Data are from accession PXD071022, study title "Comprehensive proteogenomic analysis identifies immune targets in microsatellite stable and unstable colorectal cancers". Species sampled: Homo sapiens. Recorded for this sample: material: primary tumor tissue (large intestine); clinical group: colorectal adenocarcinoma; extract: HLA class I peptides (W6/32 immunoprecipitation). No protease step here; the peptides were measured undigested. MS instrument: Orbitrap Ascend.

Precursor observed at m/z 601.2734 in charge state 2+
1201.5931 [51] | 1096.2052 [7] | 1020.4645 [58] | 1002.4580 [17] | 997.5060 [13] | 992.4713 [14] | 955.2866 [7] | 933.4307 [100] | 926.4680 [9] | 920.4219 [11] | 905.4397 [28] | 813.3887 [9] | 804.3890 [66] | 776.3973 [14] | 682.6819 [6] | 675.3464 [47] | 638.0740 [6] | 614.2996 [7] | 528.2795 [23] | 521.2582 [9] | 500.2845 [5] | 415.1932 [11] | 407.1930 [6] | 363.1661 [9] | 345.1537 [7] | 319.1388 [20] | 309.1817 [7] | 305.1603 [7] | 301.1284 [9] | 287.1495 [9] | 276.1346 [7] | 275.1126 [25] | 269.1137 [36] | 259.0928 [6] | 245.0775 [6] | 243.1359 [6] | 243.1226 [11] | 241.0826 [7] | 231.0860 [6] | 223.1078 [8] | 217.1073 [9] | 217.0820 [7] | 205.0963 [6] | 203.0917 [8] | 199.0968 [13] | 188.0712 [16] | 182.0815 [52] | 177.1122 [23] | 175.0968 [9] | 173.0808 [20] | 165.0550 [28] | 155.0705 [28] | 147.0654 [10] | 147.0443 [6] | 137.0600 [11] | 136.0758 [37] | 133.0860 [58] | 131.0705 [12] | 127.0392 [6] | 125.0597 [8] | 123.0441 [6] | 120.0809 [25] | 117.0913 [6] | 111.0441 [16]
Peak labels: 182.0815 -> y1, 269.1137 -> y2, 415.1932 -> b3, 528.2795 -> b4, 675.3464 -> b5, 804.3890 -> b6, 933.4307 -> b7, 1020.4645 -> b8, 1002.4580 -> b8-H2O, 500.2845 -> a4, 776.3973 -> a6, 905.4397 -> a7, 992.4713 -> a8, 217.0820 -> int. ES, 241.0826 -> int. EE-H2O, 243.1359 -> int. EI, 259.0928 -> int. EE, 120.0809 -> imm. F, 136.0758 -> imm. Y
ID: REEIFEESY (confidence 99%)
Modifications: none
Molecular formula: C53H76N12O20
Error: +2.0 ppm
Share of listed intensity explained: 49%
Backbone bonds with an ion: 6 of 8
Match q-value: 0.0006
Order not fixed by the main ion series: R1-E3